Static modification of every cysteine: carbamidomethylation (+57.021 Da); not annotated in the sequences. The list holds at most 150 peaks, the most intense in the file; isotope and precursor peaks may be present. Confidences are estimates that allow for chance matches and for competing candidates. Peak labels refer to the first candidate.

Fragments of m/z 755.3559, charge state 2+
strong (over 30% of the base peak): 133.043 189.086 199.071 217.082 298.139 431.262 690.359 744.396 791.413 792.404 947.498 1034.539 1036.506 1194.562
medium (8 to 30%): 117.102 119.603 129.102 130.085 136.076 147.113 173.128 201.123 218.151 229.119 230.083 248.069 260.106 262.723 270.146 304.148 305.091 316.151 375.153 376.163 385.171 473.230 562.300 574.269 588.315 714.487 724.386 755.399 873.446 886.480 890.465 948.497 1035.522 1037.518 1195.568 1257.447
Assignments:
147.11,y1 +K
218.15,y2 +A
431.26,y4 +NV
562.30,y5 +M
690.36,y7 +GA
791.41,y8 +T
890.47,y9 +V
947.50,y10 +G
1034.54,y11 +S
1194.56,y12 +C
217.08,b2 +DT
316.15,b3 +V
129.10,y1-18
130.09,y1-17
201.12,y2-17
873.45,y9-17
199.07,b2-18
298.14,b3-18
189.09,a2
248.07,CS internal
260.11,VC internal
305.09,CSG internal
133.04,Imm-C(cam)
948.50,y10 M+1
1195.57,y12 M+1
Assignment: DTVCSGVTGAMNVAK 99%
Modifications: only the fixed ones
Monoisotopic mass: 1508.6963 Da
Intensity explained: 64%
Bond coverage: 11 of 14
Species: Homo sapiens
Precursor neutral mass: 1508.697 Da
Probable second peptide in the scan: TTDGVYEGVAIGGDR (2+), giving b4 375.15, y6 588.32, y8 744.40, y10 1036.51

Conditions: Taxon: Homo sapiens. Recorded for this sample: strain: SGBS; material: differentiating adipocytes (cells); treatment: adipogenic differentiation; extract: acetyl-lysine immunoaffinity enriched peptides. The protein sample was treated with trypsin for digestion. The instrument used was Q Exactive HF.